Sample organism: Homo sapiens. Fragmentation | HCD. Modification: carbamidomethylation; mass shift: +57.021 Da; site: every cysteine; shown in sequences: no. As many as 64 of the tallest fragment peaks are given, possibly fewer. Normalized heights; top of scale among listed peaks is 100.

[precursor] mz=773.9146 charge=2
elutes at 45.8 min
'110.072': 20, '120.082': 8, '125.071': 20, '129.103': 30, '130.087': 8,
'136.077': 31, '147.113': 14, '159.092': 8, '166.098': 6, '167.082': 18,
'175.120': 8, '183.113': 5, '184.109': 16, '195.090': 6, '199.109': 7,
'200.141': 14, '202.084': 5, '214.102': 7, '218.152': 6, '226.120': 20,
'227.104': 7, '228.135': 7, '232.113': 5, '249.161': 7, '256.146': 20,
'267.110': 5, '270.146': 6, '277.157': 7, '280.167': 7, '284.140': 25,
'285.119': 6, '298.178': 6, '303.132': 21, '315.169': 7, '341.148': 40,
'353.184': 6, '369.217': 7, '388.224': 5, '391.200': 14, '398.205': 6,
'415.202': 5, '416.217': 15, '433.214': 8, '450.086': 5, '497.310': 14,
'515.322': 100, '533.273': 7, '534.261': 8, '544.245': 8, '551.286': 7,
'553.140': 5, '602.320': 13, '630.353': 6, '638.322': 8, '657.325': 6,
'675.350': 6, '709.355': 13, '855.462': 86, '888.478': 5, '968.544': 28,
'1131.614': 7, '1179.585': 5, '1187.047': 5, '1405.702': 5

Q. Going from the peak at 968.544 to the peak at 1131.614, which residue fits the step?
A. The gap is 163.070, which matches tyrosine (Y), residue mass 163.063.

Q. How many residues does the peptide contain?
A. Length: 14 residues.

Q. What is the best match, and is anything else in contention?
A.
1. TSNLYLPQDPTVAK, probability 99%

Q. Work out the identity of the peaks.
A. 129.10 -> y1-H2O, 130.09 -> y1-NH3, 136.08 -> immonium Y, 147.11 -> y1, 199.11 -> int PT, 200.14 -> y2-H2O, 202.08 -> int SN, 218.15 -> y2, 226.12 -> int PQ, 228.14 -> int NL, 249.16 -> int LY-CO, 277.16 -> int LY, 280.17 -> int PTV-H2O, 285.12 -> b3-H2O, 298.18 -> int PTV, 303.13 -> b3, 315.17 -> int SNL, 341.15 -> int PQD, 369.22 -> int PTVA, 388.22 -> a4, 391.20 -> int NLY, 398.21 -> b4-H2O, 416.22 -> b4, 497.31 -> y5-H2O, 515.32 -> y5, 630.35 -> y6, 638.32 -> int PQDPTV, 855.46 -> y8, 968.54 -> y9, 1131.61 -> y10

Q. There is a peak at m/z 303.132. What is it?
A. m/z 303.132 = b3; the first 3 residues (TSN), charge 1+.

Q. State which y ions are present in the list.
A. y1, y2, y5, y6, y8, y9 and y10.